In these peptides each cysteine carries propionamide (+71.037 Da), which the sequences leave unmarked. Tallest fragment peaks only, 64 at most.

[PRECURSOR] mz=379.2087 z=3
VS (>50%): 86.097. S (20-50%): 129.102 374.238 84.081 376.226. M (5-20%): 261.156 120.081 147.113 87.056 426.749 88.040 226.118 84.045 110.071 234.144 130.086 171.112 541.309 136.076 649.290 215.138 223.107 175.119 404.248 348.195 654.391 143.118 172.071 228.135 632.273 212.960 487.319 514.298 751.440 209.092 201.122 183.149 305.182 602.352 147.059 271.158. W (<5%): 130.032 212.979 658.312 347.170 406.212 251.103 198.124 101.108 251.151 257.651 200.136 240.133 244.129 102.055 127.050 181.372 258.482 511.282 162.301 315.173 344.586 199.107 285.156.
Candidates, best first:
* NKYQDILNK	secure, 99%
Modified residues: none; Precursor mass error: +0.8 ppm; Matched intensity: 55%; Bond coverage: 7 of 8; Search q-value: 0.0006
Annotation: immonium L/I (86.097), y1-H2O (129.102), y3 (374.238), immonium K-NH3 (84.081), y2 (261.156), y1 (147.113), a1 (87.056), immonium D (88.040), b2-NH3 (226.118), immonium Q-NH3 (84.045), y1-NH3 (130.086), immonium Y (136.076), b5 (649.290), b5-NH3 (632.273), y4 (487.319), y5 (602.352), b3 (406.212), immonium K (101.108), y2-NH3 (244.129), y8++ (511.282)
Likely also present: NGITPLHVASK, charge 3, m/z 379.55; its peaks: b2 (172.071), y2 (234.144), b3 (285.156), y3 (305.182), y4 (404.248), y5 (541.309), y6 (654.391), y7 (751.440)

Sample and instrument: Material from Bos taurus was analysed. The sample: strain: German Holstein; material: kidney cortex and medulla; medium: total mixed ration, 15% crude protein. Peptides were produced with trypsin as the protease. Data were collected on Q Exactive HF.